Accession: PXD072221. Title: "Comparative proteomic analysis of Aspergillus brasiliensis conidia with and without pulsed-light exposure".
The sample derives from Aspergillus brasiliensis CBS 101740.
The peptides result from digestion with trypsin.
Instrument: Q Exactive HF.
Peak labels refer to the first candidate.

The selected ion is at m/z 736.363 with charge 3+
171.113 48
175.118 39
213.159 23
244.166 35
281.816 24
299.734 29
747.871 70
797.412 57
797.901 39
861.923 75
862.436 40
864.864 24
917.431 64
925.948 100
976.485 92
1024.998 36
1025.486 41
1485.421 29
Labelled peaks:
y1	175.118
y12^2	747.871
y13^2	797.412
y14^2	861.923
y15^2	925.948
y16^2	976.485
y17^2	1024.998
y15-NH3^2	917.431
Call: GTPTQEVMSEILQFEADRR, probability 0.90
Mods: none; Chemical formula: C93H151N27O33S; Theoretical neutral mass: 2206.0688 Da; Explained intensity: 62%; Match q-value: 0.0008; Observed mass: 2206.067 Da; Residues whose order the peaks leave open: G1-T2, M8-R18